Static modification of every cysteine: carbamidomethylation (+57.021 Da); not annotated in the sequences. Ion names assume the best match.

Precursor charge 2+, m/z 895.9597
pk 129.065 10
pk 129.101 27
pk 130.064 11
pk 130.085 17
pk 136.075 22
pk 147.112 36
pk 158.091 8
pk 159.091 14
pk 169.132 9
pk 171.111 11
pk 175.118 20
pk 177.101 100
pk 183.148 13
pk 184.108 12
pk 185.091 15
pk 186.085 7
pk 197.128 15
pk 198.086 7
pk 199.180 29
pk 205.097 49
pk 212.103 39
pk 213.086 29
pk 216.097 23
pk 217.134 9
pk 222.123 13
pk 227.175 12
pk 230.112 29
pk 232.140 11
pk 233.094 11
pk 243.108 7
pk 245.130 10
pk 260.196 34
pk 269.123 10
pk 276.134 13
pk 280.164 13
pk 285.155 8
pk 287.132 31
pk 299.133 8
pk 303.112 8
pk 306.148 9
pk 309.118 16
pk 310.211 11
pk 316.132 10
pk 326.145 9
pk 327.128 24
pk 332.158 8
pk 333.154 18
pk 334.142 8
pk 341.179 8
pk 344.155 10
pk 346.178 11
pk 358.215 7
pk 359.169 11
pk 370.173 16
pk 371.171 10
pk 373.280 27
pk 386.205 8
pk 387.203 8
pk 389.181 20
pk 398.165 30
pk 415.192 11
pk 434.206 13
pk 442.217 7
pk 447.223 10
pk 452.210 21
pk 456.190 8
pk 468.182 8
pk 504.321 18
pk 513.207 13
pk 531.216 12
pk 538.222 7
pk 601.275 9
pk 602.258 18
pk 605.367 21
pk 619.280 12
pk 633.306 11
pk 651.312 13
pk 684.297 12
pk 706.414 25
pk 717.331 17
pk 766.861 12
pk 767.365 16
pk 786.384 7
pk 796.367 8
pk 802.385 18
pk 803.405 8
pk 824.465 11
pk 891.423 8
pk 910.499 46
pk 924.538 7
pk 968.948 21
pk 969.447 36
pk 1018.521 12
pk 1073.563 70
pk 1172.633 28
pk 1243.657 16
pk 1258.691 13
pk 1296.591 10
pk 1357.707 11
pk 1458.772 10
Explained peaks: y1+ = 147.112; y2+ = 260.196; y3+ = 373.280; y4+ = 504.321; y5+ = 605.367; y6+ = 706.414; y8+ = 910.499; y9+ = 1073.563; y10+ = 1172.633; y11+ = 1243.657; y12+ = 1357.707; y13+ = 1458.772; b2+ = 205.097; b3+ = 333.154; b4+ = 434.206; b6+ = 619.280; y1-H2O+ = 129.101; y1-NH3+ = 130.085; b3-NH3+ = 316.132; b5-NH3+ = 531.216; b6-H2O+ = 601.275; b6-NH3+ = 602.258; a2+ = 177.101; TNA-H2O internal = 269.123; NAV internal = 285.155; TNA internal = 287.132; QTN-H2O internal = 326.145; TTM internal = 334.142; QTN internal = 344.155; TML internal = 346.178; MLL internal = 358.215; TNAV internal = 386.205; QTNA internal = 415.192; TTML internal = 447.223; imm. Y = 136.075
Sequence: GFQTNAVYGFTTMLLK - 0.99
Mods: none
Calculated monoisotopic mass: 1789.9073 Da
Precursor mass error: -1.4 ppm
Intensity explained: 46%
Bond coverage: 13 of 15
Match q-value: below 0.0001
Measured neutral mass: 1789.905 Da
Order not fixed by the main ion series: G1-F2, G9-F10

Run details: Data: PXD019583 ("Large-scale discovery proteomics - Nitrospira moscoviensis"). The biological material was derived from Nitrospira moscoviensis. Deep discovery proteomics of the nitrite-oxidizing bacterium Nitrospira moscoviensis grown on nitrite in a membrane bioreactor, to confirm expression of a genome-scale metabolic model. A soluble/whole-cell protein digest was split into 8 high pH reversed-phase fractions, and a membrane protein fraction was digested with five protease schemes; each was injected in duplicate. Enzyme: trypsin. Which instrument? Q Exactive.